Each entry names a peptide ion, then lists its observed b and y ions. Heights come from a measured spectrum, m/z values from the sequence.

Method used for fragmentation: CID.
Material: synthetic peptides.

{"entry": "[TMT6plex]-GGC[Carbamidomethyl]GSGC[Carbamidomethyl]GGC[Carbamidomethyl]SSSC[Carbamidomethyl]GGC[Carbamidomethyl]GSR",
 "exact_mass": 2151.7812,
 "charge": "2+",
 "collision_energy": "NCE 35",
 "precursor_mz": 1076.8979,
 "peaks": [[319.172, 5, "y3"], [344.213, 16, "b2"], [479.203, 8, "y4"], [504.244, 39, "b3"], [536.225, 19, "y5"], [561.265, 36, "b4"], [587.705, 19, "y11++"], [593.246, 51, "y6"], [644.727, 3, "y13++"], [648.297, 51, "b5"], [705.319, 58, "b6"], [724.742, 3, "y14++"], [753.277, 57, "y7"], [840.309, 69, "y8"], [865.349, 84, "b7"], [905.295, 14, "y18++"], [922.371, 81, "b8"], [927.341, 76, "y9"], [933.806, 34, "y19++"], [979.392, 100, "b9"], [1014.373, 87, "y10"], [1139.423, 87, "b10"], [1174.403, 38, "y11"], [1226.455, 86, "b11"], [1231.425, 52, "y12"], [1288.446, 72, "y13"], [1313.487, 86, "b12"], [1400.519, 69, "b13"], [1448.477, 51, "y14"], [1505.498, 86, "y15"], [1560.550, 57, "b14"], [1592.531, 41, "y16"], [1617.571, 20, "b15"], [1649.552, 65, "y17"], [1674.593, 29, "b16"], [1809.583, 28, "y18"], [1834.623, 42, "b17"], [1866.604, 33, "y19"], [1891.645, 4, "b18"], [1978.677, 42, "b19"]]}

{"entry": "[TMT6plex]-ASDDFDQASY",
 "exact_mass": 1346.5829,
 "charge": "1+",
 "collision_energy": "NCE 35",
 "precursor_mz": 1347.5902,
 "peaks": [[503.266, 17, "b3"], [618.293, 35, "b4"], [765.362, 8, "b5"], [880.389, 100, "b6"], [1008.447, 41, "b7"], [1079.484, 49, "b8"], [1166.516, 29, "b9"]]}

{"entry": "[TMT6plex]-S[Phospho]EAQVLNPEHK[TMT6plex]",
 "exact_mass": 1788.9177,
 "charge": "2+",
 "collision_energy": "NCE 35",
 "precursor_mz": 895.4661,
 "peaks": [[376.276, 53, "y1"], [397.169, 6, "b1"], [483.782, 2, "y6++"], [513.335, 38, "y2"], [526.211, 5, "b2"], [597.248, 10, "b3"], [632.864, 8, "y9++"], [697.385, 13, "y10++"], [707.832, 21, "b10++"], [725.307, 26, "b4"], [739.430, 100, "y4"], [824.375, 47, "b5"], [853.473, 72, "y5"], [937.459, 24, "b6"], [966.557, 39, "y6"], [1051.502, 55, "b7"], [1065.625, 22, "y7"], [1193.684, 16, "y8"], [1264.721, 13, "y9"], [1277.598, 13, "b9"], [1393.764, 10, "y10"], [1414.656, 15, "b10"]]}

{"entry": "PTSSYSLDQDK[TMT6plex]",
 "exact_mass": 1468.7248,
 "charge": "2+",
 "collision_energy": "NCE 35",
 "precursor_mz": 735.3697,
 "peaks": [[286.140, 2, "b3"], [373.172, 4, "b4"], [376.276, 52, "y1"], [467.756, 1, "y6++"], [491.303, 34, "y2"], [536.235, 10, "b5"], [549.287, 3, "y7++"], [592.803, 2, "y8++"], [619.361, 81, "y3"], [623.267, 6, "b6"], [636.319, 12, "y9++"], [686.843, 8, "y10++"], [847.472, 42, "y5"], [851.378, 31, "b8"], [934.504, 100, "y6"], [979.437, 7, "b9"], [1094.464, 20, "b10"], [1097.568, 22, "y7"], [1184.600, 14, "y8"], [1271.632, 15, "y9"], [1372.679, 2, "y10"]]}

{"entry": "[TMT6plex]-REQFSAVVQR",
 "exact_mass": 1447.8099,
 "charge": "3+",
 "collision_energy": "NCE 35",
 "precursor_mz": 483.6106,
 "peaks": [[175.119, 25, "y1"], [193.639, 7, "b1++"], [251.161, 3, "y4++"], [258.161, 11, "b2++"], [303.178, 7, "y2"], [322.190, 12, "b3++"], [386.271, 4, "b1"], [395.724, 12, "b4++"], [402.246, 30, "y3"], [403.730, 9, "y7++"], [439.240, 20, "b5++"], [467.759, 2, "y8++"], [474.759, 36, "b6++"], [501.314, 37, "y4"], [515.314, 11, "b2"], [524.293, 90, "b7++"], [532.280, 3, "y9++"], [572.352, 43, "y5"], [573.827, 100, "b8++"], [637.856, 94, "b9++"], [643.372, 2, "b3"], [659.383, 43, "y6"], [790.441, 1, "b4"], [806.452, 9, "y7"], [877.473, 2, "b5"], [934.510, 6, "y8"], [948.510, 5, "b6"], [1047.578, 8, "b7"], [1063.553, 1, "y9"], [1146.647, 5, "b8"]]}

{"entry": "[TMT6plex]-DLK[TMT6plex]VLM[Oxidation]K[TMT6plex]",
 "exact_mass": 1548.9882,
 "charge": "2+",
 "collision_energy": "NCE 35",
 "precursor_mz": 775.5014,
 "peaks": [[345.197, 8, "b1"], [376.276, 9, "y1"], [457.807, 1, "b4++"], [458.281, 3, "b2"], [514.349, 4, "b5++"], [523.311, 4, "y2"], [546.864, 2, "y5++"], [587.867, 2, "b6++"], [603.406, 100, "y6++"], [636.395, 6, "y3"], [735.464, 8, "y4"], [815.539, 11, "b3"], [914.608, 11, "b4"], [1027.692, 11, "b5"], [1092.722, 3, "y5"], [1174.727, 5, "b6"], [1205.806, 4, "y6"]]}

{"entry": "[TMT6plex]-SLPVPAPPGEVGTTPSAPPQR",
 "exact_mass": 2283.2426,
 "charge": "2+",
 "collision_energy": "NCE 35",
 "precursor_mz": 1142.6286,
 "peaks": [[317.202, 1, "b1"], [400.230, 2, "y3"], [430.286, 31, "b2"], [497.283, 18, "y4"], [527.339, 9, "b3"], [568.320, 3, "y5"], [626.407, 59, "b4"], [723.460, 5, "b5"], [745.884, 51, "y15++"], [752.405, 20, "y7"], [794.497, 43, "b6"], [829.928, 10, "y17++"], [853.453, 5, "y8"], [879.463, 1, "y18++"], [891.550, 1, "b7"], [927.989, 7, "y19++"], [954.500, 3, "y9"], [984.531, 5, "y20++"], [1011.522, 13, "y10"], [1045.624, 1, "b9"], [1110.590, 14, "y11"], [1174.667, 7, "b10"], [1239.633, 2, "y12"], [1273.735, 6, "b11"], [1296.654, 7, "y13"], [1330.757, 1, "b12"], [1393.707, 10, "y14"], [1431.804, 3, "b13"], [1490.760, 76, "y15"], [1532.852, 6, "b14"], [1561.797, 5, "y16"], [1658.850, 100, "y17"], [1716.937, 1, "b16"], [1757.918, 3, "y18"], [1787.974, 10, "b17"], [1854.971, 38, "y19"], [1968.055, 2, "y20"]]}

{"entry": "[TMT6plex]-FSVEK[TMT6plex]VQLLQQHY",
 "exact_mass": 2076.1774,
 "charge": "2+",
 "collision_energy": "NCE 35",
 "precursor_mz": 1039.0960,
 "peaks": [[319.140, 2, "y2"], [377.239, 2, "b1"], [464.271, 2, "b2"], [514.780, 2, "y8++"], [563.339, 3, "b3"], [574.858, 2, "b6++"], [575.257, 2, "y4"], [638.887, 7, "b7++"], [688.341, 4, "y5"], [692.382, 6, "b4"], [693.409, 2, "y9++"], [695.429, 8, "b8++"], [751.971, 11, "b9++"], [801.425, 7, "y6"], [807.464, 2, "y11++"], [816.000, 22, "b10++"], [850.980, 6, "y12++"], [880.030, 45, "b11++"], [929.484, 2, "y7"], [948.559, 100, "b12++"], [1028.552, 2, "y8"], [1049.640, 4, "b5"], [1148.708, 8, "b6"], [1276.767, 12, "b7"], [1385.810, 4, "y9"], [1389.851, 11, "b8"], [1502.935, 15, "b9"], [1514.853, 2, "y10"], [1630.993, 7, "b10"], [1700.953, 2, "y12"], [1759.052, 6, "b11"]]}

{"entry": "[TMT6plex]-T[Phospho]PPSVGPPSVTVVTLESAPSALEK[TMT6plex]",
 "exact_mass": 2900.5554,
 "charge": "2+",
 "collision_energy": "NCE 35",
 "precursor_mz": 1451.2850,
 "peaks": [[411.184, 2, "b1"], [505.318, 2, "y2"], [618.402, 2, "y3"], [776.472, 1, "y5"], [791.390, 1, "b5"], [848.412, 2, "b6"], [873.524, 18, "y6"], [944.561, 5, "y7"], [945.464, 2, "b7"], [1027.583, 4, "y18++"], [1031.593, 10, "y8"], [1056.094, 2, "y19++"], [1149.144, 4, "y21++"], [1160.636, 8, "y9"], [1197.670, 5, "y22++"], [1228.618, 3, "b10"], [1246.197, 100, "y23++"], [1273.720, 5, "y10"], [1329.665, 2, "b11"], [1374.768, 13, "y11"], [1428.734, 2, "b12"], [1473.836, 5, "y12"], [1527.802, 2, "b13"], [1572.905, 3, "y13"], [1673.952, 6, "y14"], [1773.021, 2, "y15"], [1860.053, 2, "y16"], [1870.976, 2, "b16"], [1957.105, 1, "y17"]]}

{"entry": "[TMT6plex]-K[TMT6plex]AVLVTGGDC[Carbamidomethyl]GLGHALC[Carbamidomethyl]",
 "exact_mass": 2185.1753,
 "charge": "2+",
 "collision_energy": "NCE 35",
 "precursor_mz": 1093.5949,
 "peaks": [[500.229, 3, "y4"], [557.250, 4, "y5"], [587.428, 7, "b1"], [650.405, 6, "b9++"], [658.465, 6, "b2"], [670.334, 2, "y6"], [727.356, 3, "y7"], [730.421, 4, "b10++"], [757.534, 13, "b3"], [758.932, 9, "b11++"], [815.474, 13, "b12++"], [843.984, 22, "b13++"], [870.618, 21, "b4"], [887.386, 17, "y8"], [912.514, 78, "b14++"], [948.032, 95, "b15++"], [969.686, 23, "b5"], [1002.413, 3, "y9"], [1004.574, 100, "b16++"], [1059.435, 4, "y10"], [1070.734, 11, "b6"], [1116.456, 4, "y11"], [1127.755, 3, "b7"], [1184.777, 3, "b8"], [1217.504, 11, "y12"], [1299.804, 35, "b9"], [1316.572, 6, "y13"], [1429.656, 6, "y14"], [1459.834, 3, "b10"], [1516.856, 3, "b11"], [1528.725, 2, "y15"], [1599.762, 4, "y16"], [1629.940, 12, "b12"], [1686.961, 8, "b13"]]}

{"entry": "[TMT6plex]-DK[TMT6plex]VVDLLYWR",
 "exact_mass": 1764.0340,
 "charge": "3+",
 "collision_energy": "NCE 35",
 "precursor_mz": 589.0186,
 "peaks": [[175.119, 3, "y1"], [345.197, 11, "b1"], [351.731, 11, "b2++"], [361.198, 2, "y2"], [401.265, 12, "b3++"], [450.800, 16, "b4++"], [508.313, 100, "b5++"], [524.262, 5, "y3"], [564.855, 41, "b6++"], [621.397, 65, "b7++"], [637.346, 6, "y4"], [702.929, 40, "b8++"], [710.929, 29, "y9++"], [750.430, 60, "y5"], [795.968, 9, "b9++"], [865.457, 10, "y6"], [964.525, 6, "y7"], [1063.594, 3, "y8"]]}

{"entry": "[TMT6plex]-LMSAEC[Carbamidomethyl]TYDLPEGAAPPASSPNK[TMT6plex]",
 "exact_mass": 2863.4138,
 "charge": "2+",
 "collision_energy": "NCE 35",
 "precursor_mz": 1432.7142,
 "peaks": [[561.327, 2, "b3"], [587.371, 16, "y3"], [632.364, 3, "b4"], [674.403, 8, "y4"], [761.435, 13, "y5"], [832.473, 7, "y6"], [921.437, 6, "b6"], [921.975, 3, "y16++"], [929.525, 10, "y7"], [1022.485, 7, "b7"], [1026.578, 100, "y8"], [1097.615, 19, "y9"], [1117.036, 1, "y19++"], [1152.554, 2, "y20++"], [1168.652, 4, "y10"], [1185.548, 8, "b8"], [1196.070, 1, "y21++"], [1225.674, 13, "y11"], [1300.575, 65, "b9"], [1354.716, 5, "y12"], [1413.659, 31, "b10"], [1451.769, 26, "y13"], [1564.853, 17, "y14"], [1639.755, 9, "b12"], [1679.880, 5, "y15"], [1696.776, 5, "b13"], [1767.813, 12, "b14"], [1838.850, 39, "b15"], [1842.943, 2, "y16"], [1935.903, 2, "b16"], [1943.991, 2, "y17"]]}

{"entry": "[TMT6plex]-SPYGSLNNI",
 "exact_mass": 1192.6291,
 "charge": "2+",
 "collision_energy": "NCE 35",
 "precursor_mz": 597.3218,
 "peaks": [[246.145, 26, "y2"], [317.202, 63, "b1"], [360.188, 33, "y3"], [473.272, 33, "y4"], [560.304, 30, "y5"], [577.318, 100, "b3"], [617.325, 30, "y6"], [634.340, 22, "b4"], [721.372, 56, "b5"], [780.389, 4, "y7"], [834.456, 96, "b6"], [877.441, 41, "y8"], [948.499, 78, "b7"], [1062.542, 15, "b8"]]}

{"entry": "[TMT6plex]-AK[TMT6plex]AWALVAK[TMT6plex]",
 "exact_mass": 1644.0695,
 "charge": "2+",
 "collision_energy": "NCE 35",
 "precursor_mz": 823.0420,
 "peaks": [[301.207, 5, "b1"], [330.236, 1, "y4++"], [376.276, 68, "y1"], [447.313, 76, "y2"], [458.795, 8, "y6++"], [493.813, 21, "b5++"], [546.381, 46, "y3"], [550.355, 37, "b6++"], [599.889, 35, "b7++"], [635.408, 21, "b8++"], [658.465, 55, "b2"], [659.465, 53, "y4"], [672.942, 31, "y8++"], [729.502, 48, "b3"], [730.502, 57, "y5"], [915.582, 41, "b4"], [916.582, 67, "y6"], [986.619, 57, "b5"], [987.619, 67, "y7"], [1099.703, 70, "b6"], [1198.771, 100, "b7"], [1269.808, 70, "b8"], [1344.877, 15, "y8"]]}